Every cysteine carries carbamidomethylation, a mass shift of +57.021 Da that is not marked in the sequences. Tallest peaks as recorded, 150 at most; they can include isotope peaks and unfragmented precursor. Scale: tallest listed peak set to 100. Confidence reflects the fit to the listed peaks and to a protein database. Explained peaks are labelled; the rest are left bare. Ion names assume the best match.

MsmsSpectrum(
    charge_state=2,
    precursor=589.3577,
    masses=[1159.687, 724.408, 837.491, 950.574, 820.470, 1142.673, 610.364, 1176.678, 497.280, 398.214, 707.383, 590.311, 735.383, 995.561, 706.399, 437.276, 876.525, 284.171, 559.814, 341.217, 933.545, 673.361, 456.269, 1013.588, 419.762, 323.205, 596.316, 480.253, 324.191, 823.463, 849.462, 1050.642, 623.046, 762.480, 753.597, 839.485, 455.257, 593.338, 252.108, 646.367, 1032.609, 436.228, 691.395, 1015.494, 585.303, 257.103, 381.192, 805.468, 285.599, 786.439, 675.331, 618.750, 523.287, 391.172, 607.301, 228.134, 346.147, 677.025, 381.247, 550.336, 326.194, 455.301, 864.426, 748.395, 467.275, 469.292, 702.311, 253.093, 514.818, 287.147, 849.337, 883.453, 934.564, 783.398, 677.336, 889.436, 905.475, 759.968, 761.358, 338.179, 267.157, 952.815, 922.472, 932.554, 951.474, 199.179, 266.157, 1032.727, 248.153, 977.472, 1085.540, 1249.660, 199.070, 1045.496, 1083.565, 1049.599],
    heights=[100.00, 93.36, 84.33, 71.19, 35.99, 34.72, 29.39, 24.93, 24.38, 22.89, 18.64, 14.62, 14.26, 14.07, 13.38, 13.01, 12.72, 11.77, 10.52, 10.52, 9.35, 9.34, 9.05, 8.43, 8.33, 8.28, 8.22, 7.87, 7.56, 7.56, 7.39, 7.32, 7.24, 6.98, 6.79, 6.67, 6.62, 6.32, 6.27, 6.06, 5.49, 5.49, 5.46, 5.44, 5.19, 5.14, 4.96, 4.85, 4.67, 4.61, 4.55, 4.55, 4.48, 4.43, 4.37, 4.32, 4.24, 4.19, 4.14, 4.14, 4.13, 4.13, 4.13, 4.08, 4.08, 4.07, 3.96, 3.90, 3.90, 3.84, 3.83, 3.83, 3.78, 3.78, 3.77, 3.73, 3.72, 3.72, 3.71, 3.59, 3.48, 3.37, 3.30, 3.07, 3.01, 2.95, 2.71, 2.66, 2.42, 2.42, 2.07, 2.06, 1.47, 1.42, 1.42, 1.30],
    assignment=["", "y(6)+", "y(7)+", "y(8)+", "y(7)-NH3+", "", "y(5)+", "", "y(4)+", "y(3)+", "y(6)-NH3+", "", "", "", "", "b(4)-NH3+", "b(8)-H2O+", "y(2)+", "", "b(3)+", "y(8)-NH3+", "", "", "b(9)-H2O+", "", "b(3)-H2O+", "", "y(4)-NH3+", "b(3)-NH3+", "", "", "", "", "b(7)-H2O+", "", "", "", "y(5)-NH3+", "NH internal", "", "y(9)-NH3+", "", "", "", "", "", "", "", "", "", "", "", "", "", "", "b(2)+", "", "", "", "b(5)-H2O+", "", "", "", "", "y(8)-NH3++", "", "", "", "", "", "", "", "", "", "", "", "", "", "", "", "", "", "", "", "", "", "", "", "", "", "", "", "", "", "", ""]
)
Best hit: QVIINLVNHK
Confidence: almost certain, 99%
Could also be: none in contention
Formula: C53H92N16O14
Monoisotopic mass: 1176.6979 Da
Precursor mass error: +2.5 ppm
Matched intensity: 50%
Backbone bonds with an ion: 7 of 9
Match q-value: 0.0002
Source protein: Phosphatidylinositol-3-phosphatase SAC1 (Sacm1l, Q9EP69)
Residues: 302-311
Protein's organism: Mus musculus
Measured neutral mass: 1176.701 Da
Order not fixed by the main ion series: Q1-V2, H9-K10

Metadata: Sampled organism(s): Mus musculus. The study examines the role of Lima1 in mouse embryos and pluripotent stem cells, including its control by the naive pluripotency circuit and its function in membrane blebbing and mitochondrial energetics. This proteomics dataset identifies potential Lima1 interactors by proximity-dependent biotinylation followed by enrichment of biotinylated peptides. Proximity-biotinylated lysates (1 mg) digested with LysC/trypsin; biotinylated peptides enriched with anti-biotin antibody beads; C18 Stage tips; nanoElute C18 90 min gradient; timsTOF Pro positive mode PASEF. Experimental condition: treatment: proximity-dependent biotinylation of Lima1 interactors; extract: anti-biotin antibody enrichment of biotinylated peptides. Digestion enzyme: trypsin. Mass spectrometer used: timsTOF Pro. Note that fragments of known charge are reported as if singly charged.